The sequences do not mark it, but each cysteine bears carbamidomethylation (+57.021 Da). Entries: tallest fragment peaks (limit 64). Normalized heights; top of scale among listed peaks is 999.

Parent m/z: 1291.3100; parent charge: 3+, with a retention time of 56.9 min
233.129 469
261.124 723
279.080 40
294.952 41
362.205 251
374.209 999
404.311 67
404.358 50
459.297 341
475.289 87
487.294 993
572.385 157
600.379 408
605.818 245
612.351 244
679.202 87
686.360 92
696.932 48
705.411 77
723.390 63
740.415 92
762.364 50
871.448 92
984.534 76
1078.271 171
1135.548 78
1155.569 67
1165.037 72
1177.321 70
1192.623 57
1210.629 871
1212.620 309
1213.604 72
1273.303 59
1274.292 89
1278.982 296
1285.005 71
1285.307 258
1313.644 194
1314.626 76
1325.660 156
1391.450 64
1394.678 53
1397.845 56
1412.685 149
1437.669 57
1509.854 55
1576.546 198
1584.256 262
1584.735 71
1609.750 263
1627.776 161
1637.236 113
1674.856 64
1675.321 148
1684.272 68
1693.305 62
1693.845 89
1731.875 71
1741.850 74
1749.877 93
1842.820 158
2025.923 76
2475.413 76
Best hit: PYLLISTQIRMEVGPTMVGDEQ(+0.98)SDPELMQHLGASK (possible, 50%) or PYLLISTQIRMEVGPTMVGDEQSDPELMQHLGASK via the M+1 peak (unlikely, 25%) or PYLLISTQ(+0.98)IRMEVGPTMVGDEQSDPELMQHLGASK (unlikely, 10%)
Source protein: GTP cyclohydrolase 1 feedback regulatory protein (GCHFR, P30047)
Taxon: Homo sapiens
Precursor neutral mass: 3870.908 Da
Peak labels for the first candidate: {"362.205": "y4", "475.289": "y5 +L", "612.351": "y6 +H", "740.415": "y7 +Q", "871.448": "y8 +M", "984.534": "y9 +L", "1210.629": "y11 +PE", "605.818": "y11^2+", "1325.660": "y12 +D", "1412.685": "y13 +S", "1842.820": "y17", "1693.305": "y31^2+", "261.124": "b2 +PY", "374.209": "b3 +L", "487.294": "b4 +L", "600.379": "b5 +I", "723.390": "b12^2+", "1192.623": "y11-18", "1394.678": "y13-18", "762.364": "y14-18^2+", "1584.256": "y29-18^2+", "1584.735": "y29-17^2+", "1627.776": "y30-18^2+", "233.129": "a2", "459.297": "a4", "572.385": "a5", "1285.307": "precursor-18^3+"}

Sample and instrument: Species of origin: Homo sapiens. The proteins were cleaved with trypsin. Fragmentation was done with HCD.